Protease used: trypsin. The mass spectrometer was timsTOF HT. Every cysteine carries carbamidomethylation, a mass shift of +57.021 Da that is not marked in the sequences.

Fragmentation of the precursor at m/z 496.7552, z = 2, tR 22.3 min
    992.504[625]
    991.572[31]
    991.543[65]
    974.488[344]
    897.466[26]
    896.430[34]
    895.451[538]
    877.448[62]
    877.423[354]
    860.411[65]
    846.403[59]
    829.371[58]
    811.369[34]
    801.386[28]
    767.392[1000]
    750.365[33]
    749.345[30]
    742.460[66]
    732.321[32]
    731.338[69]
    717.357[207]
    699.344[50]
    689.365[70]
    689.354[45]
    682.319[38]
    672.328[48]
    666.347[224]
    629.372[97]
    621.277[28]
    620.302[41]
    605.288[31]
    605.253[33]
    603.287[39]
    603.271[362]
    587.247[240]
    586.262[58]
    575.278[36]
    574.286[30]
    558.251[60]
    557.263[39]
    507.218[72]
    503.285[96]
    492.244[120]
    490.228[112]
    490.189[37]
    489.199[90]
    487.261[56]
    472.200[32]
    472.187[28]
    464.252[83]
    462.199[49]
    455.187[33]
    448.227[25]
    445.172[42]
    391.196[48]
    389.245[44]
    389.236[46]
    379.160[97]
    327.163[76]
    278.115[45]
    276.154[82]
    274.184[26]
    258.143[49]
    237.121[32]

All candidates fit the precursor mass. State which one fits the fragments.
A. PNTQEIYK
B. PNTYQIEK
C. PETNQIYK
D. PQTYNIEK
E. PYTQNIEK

D fits best.

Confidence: firm, 99%
Peak annotations: 767.39 [y6], 992.50 [precursor], 895.45 [y7], 587.25 [b5-NH3], 666.35 [y5], 717.36 [b6], 492.24 [internal-TYNI], 490.23 [b4], 379.16 [internal-TYN], 503.29 [y4], 276.15 [y2], 327.16 [b3], 507.22 [internal-QTYN], 689.37 [a6], 877.45 [y7-H2O], 846.40 [b7], 586.26 [b5-H2O], 829.37 [b7-NH3], 699.34 [b6-H2O], 258.14 [y2-H2O], 391.20 [internal-YNI], 389.24 [y3], 278.12 [internal-YN], 750.37 [y6-NH3], 448.23 [y7++]